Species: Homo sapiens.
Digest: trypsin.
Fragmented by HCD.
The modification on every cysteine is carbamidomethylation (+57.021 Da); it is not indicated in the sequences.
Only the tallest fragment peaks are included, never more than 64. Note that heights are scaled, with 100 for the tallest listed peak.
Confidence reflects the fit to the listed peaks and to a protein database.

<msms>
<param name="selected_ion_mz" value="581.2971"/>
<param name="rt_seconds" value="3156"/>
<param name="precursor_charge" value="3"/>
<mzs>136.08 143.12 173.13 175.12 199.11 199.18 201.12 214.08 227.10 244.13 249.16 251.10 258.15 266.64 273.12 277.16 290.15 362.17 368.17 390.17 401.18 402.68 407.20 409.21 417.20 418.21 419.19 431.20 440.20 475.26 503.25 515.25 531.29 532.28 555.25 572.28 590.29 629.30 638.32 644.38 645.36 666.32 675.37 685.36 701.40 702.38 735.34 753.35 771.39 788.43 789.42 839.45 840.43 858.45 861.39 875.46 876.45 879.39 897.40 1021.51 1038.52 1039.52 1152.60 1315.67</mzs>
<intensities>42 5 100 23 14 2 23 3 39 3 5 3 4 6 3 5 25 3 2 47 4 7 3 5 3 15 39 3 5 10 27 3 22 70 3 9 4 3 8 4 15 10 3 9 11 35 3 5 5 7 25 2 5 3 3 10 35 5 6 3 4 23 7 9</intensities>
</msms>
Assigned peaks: 175.12 -> y1, 290.15 -> y2, 419.19 -> y3, 532.28 -> y4, 266.64 -> y4(2+), 645.36 -> y5, 702.38 -> y6, 789.42 -> y7, 876.45 -> y8, 1039.52 -> y9, 1152.60 -> y10, 1315.67 -> y11, 201.12 -> b2, 590.29 -> b5, 273.12 -> y2-NH3, 401.18 -> y3-H2O, 515.25 -> y4-NH3, 1021.51 -> y9-H2O, 409.21 -> b4-H2O, 572.28 -> b5-H2O, 685.36 -> b6-H2O, 173.13 -> a2, 199.11 -> PE-CO internal, 227.10 -> PE internal, 249.16 -> YL-CO internal, 251.10 -> YS internal, 258.15 -> SGL internal, 277.16 -> YL internal, 390.17 -> PEY internal, 503.25 -> LPEY internal, 666.32 -> PEYLY internal, 753.35 -> PEYLYS internal, 136.08 -> imm. Y
Sequences that fit:
- SLPEYLYSSGLLQ[+0.9840]DR - 0.99
Chemical formula: C78H120N18O27
Theoretical neutral mass: 1740.8570 Da
Explained intensity: 80%
Protein match: Acyl-coenzyme A thioesterase MBLAC2 (MBLAC2, Q68D91)
Position in protein: 52-66
Precursor neutral mass: 1740.869 Da
Order not fixed by the main ion series: S1-L2, P3-E4